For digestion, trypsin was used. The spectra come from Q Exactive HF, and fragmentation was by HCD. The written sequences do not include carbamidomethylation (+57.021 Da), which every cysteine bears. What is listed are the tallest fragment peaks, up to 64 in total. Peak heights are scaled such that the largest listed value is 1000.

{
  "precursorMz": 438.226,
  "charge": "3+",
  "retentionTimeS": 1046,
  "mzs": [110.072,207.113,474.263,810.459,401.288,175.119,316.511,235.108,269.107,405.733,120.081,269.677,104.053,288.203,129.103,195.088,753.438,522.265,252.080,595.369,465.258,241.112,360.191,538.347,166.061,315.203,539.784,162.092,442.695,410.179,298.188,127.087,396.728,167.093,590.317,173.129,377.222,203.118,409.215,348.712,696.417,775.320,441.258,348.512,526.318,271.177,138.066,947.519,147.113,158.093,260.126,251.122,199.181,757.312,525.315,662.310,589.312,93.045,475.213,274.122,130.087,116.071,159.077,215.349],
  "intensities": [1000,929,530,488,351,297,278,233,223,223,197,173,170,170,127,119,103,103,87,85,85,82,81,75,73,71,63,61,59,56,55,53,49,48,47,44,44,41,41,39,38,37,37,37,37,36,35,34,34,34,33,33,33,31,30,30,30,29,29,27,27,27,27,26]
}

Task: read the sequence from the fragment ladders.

Taking the precursor at m/z 438.226 with its charge of 3+, we get a neutral mass of 1311.656 Da.

The y series is read from the C-terminus and starts from water plus a proton (19.018):
y1 175.119: +156.101 = R
y2 288.203: +113.084 = L/I
y3 401.288: +113.085 = L/I
y4 538.347: +137.059 = H
y5 595.369: +57.022 = G
y6 696.417: +101.048 = T
y7 753.438: +57.021 = G
y8 810.459: +57.021 = G
y9 947.519: +137.060 = H
Mass difference, last y ion to MH+: 365.14 = a gap (residues unknown)

b series read N-terminus first; origin at a proton (1.007):
b2 235.108: +234.101 = a gap, perhaps A + Y, or F + S, or H + P
b? 775.320: +540.212 = a gap (residues unknown)

From b 235.108, y 947.519 and the neutral mass: 131.04 = M

Reading, N- to C-terminus: <234.101>MHGGTGHLLR (unresolved stretches are given as masses). Each L may be isoleucine.

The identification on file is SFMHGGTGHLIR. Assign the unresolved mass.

The gap of 234.101 is SF, calculated 234.100.
Total: 1311.651 Da calculated, 1311.656 Da from the precursor.

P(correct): 0.99
Annotation:
| m/z | ion |
|---|---|
| 110.072 | H immonium |
| 207.113 | a(2) |
| 474.263 | y(9) 2+ |
| 810.459 | y(8) |
| 401.288 | y(3) |
| 175.119 | y(1) |
| 316.511 | y(9) 3+ |
| 235.108 | b(2) |
| 269.107 | MH internal |
| 405.733 | y(8) 2+ |
| 120.081 | F immonium |
| 269.677 | y(4) 2+ |
| 104.053 | M immonium |
| 288.203 | y(2) |
| 195.088 | HG internal |
| 753.438 | y(7) |
| 595.369 | y(5) |
| 465.258 | y(9)-H2O 2+ |
| 241.112 | MH-CO internal |
| 360.191 | y(10) 3+ |
| 538.347 | y(4) |
| 539.784 | y(10) 2+ |
| 298.188 | y(5) 2+ |
| 396.728 | y(8)-H2O 2+ |
| 167.093 | HG-CO internal |
| 377.222 | y(7) 2+ |
| 409.215 | y(11) 3+ |
| 348.712 | y(6) 2+ |
| 696.417 | y(6) |
| 775.320 | b(8) |
| 271.177 | y(2)-NH3 |
| 947.519 | y(9) |
| 158.093 | y(1)-NH3 |
| 757.312 | b(8)-H2O |
| 159.077 | GT internal |